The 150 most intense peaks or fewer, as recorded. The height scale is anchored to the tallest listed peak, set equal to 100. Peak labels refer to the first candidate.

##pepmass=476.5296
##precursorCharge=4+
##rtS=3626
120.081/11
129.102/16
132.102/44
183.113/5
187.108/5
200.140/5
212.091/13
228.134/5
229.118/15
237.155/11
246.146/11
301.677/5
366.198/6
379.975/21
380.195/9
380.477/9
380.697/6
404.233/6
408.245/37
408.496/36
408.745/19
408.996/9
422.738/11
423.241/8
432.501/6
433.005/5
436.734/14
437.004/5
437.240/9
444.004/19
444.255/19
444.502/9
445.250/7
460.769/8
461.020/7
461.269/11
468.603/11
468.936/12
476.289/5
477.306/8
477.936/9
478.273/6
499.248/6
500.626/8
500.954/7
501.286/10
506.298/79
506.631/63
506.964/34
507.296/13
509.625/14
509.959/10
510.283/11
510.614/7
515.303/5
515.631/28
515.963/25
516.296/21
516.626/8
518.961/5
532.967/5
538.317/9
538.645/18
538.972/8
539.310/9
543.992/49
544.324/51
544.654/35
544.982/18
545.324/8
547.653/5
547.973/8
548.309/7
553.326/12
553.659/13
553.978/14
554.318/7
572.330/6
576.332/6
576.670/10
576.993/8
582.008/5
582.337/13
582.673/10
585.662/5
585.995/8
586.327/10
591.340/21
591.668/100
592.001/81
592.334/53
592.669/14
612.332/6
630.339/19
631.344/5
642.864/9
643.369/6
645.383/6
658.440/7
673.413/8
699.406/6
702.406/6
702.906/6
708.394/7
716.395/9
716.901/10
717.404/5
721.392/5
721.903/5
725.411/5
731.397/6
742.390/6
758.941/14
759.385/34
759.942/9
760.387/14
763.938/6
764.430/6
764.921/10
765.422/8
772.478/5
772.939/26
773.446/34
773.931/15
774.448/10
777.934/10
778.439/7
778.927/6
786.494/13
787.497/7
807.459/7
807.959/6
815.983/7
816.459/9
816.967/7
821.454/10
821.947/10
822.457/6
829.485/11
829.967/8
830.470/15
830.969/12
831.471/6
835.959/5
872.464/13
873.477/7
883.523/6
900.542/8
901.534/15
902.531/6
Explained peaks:
* 120.081 = F immonium
* 132.102 = y1
* 228.134 = y2-H2O
* 229.118 = y2-NH3
* 246.146 = y2
* 380.195 = b6++
* 380.697 = b6++ 13C
* 436.734 = b7++
* 515.631 = b12+++
* 515.963 = b12+++ 13C
* 516.296 = b12+++ 13C2
* 516.626 = b12+++ 13C3
* 553.326 = b13+++
* 553.659 = b13+++ 13C
* 591.340 = b14+++
* 612.332 = b5-H2O
* 630.339 = b5
* 631.344 = b5 13C
* 642.864 = b10++
* 643.369 = b10++ 13C
* 716.395 = b11++
* 716.901 = b11++ 13C
* 717.404 = b11++ 13C2
* 759.385 = b6
* 760.387 = b6 13C
* 763.938 = b12-H2O++
* 764.430 = b12-NH3++
* 772.939 = b12++
* 773.446 = b12++ 13C
* 829.485 = b13++
* 872.464 = b7
Peptide matches:
1) RKCLEELQKRFILNL, probability 0.99
PTMs: none; Calculated monoisotopic mass: 1902.0873 Da; Matched intensity: 22%; Bonds covered: 8 of 14; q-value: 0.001; From protein: Proteasome subunit beta type-2 (PSMB2, P49721); Measured neutral mass: 1902.089 Da

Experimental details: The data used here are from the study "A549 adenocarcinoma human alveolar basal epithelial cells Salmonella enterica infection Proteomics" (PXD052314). Species in the dataset: Escherichia coli and Homo sapiens. Sample details: strain: A549; material: cells. A protease was not used on the sample before the peptides were measured. Instrument = Orbitrap Exploris 480; fragmentation = HCD.